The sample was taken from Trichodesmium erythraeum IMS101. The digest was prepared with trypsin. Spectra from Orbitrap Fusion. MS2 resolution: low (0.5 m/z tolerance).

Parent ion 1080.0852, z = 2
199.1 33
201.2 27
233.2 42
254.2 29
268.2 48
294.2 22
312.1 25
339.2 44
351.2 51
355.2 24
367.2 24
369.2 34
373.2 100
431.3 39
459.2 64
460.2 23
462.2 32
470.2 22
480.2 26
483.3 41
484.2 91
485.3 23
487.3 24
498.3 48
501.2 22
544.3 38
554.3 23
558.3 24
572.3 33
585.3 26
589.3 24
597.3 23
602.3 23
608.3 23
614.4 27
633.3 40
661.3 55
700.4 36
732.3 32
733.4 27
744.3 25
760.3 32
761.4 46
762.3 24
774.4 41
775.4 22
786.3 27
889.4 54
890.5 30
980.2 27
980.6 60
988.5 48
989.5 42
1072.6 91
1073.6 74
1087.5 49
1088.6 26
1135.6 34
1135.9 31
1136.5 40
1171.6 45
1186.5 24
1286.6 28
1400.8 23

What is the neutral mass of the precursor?
2158.156 Da [(m/z − 1.00728) × 2].

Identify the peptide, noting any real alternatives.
{"VPGLTEYIDVPTLFIQPEK": "99%"}

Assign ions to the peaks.
254.2 = b3, 339.2 = a4, 355.2 = y3-H2O, 367.2 = b4, 373.2 = y3, 501.2 = y4, 597.3 = b6, 614.4 = y5, 700.4 = y12²⁺, 744.3 = y6-NH3, 760.3 = b7, 761.4 = y6, 762.3 = y6+i, 988.5 = b9, 1072.6 = y9, 1073.6 = y9+i, 1087.5 = b10, 1088.6 = b10+i, 1171.6 = y10, 1286.6 = y11

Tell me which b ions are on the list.
b3, b4, b6, b7, b9 and b10.

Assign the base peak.
m/z 373.2 corresponds to y3, i.e. the last 3 residues (PEK), charge 1+.

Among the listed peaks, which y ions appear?
y3, y4, y5, y6, y9, y10, y11 and y12.